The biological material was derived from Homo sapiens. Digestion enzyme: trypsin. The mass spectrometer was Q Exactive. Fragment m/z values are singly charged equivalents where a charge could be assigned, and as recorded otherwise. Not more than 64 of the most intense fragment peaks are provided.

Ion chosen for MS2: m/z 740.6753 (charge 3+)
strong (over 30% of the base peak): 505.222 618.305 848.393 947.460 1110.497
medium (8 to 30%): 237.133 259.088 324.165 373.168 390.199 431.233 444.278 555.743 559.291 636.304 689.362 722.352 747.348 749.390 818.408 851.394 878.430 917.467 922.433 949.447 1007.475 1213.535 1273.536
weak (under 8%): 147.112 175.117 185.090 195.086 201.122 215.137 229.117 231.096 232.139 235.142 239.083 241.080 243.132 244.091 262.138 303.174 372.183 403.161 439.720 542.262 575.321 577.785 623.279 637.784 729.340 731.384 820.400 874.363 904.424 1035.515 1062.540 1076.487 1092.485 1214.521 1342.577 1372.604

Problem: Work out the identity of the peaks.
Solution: 147.112 is y1, 262.138 is y2, 390.199 is y3, 505.222 is y4, 618.305 is y5, 747.348 is y6, 848.393 is y7, 947.460 is y8, 1213.535 is y10, 1342.577 is y11, 237.133 is b2, 324.165 is b3, 636.304 is b7, 749.390 is b8, 878.430 is b9, 439.720 is b9²⁺, 1007.475 is b10, 555.743 is b11²⁺, 1273.536 is b12, 1372.604 is b13, 372.183 is y3-H2O, 373.168 is y3-NH3, 729.340 is y6-H2O, 731.384 is b8-H2O, 1110.497 is precursor²⁺, 185.090 is internal SP, 201.122 is internal VT, 215.137 is internal LE-CO, 229.117 is internal ID, 231.096 is internal TE, 241.080 is internal EE-H2O, 243.132 is internal LE, 244.091 is internal DQ, 259.088 is internal EE

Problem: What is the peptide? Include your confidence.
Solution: VHSPSGALEECYVTEIDQDK - 0.99

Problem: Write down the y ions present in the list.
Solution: y1, y2, y3, y4, y5, y6, y7, y8, y10 and y11.